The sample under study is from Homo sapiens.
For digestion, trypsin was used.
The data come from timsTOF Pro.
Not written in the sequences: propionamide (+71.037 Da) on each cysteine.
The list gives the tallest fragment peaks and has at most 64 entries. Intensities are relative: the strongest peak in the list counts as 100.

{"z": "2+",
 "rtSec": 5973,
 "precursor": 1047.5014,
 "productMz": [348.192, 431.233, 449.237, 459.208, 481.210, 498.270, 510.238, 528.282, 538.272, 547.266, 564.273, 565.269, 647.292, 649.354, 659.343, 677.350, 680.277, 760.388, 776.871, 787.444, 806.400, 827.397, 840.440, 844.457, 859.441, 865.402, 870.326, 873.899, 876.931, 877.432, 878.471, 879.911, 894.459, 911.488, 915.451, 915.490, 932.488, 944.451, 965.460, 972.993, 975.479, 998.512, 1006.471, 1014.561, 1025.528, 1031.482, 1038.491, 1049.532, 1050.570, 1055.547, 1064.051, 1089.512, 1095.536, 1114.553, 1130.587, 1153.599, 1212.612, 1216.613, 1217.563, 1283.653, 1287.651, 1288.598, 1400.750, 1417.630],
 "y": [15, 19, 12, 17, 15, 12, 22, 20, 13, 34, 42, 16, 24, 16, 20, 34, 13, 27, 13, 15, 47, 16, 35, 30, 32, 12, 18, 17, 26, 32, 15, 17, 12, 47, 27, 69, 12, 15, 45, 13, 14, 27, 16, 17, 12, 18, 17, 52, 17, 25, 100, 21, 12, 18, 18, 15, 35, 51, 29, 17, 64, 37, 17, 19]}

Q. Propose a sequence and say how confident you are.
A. SLFTDLEAENDVLHCVAF
Confidence: near certain, 99%
Other possibilities: n/a

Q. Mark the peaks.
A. b3 348.192, b4-H2O 431.233, b4 449.237, internal TDLE 459.208, y4 510.238, b5 564.273, y5 647.292, a6 649.354, b6-H2O 659.343, b6 677.350, y6 760.388, b7 806.400, y7 859.441, y15-NH3++ 865.402, y15++ 873.899, b8 877.432, b15++ 879.911, b9 1006.471, prec-H2O++ 1038.491, y10 1217.563, y11 1288.598, y12 1417.630

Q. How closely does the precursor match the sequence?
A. Compared with the calculated m/z (1047.4961), the error amounts to +5.1 ppm.

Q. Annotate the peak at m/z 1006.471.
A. m/z 1006.471 = b9; the first 9 residues (SLFTDLEAE), charge 1+.

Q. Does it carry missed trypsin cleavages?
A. No site was missed.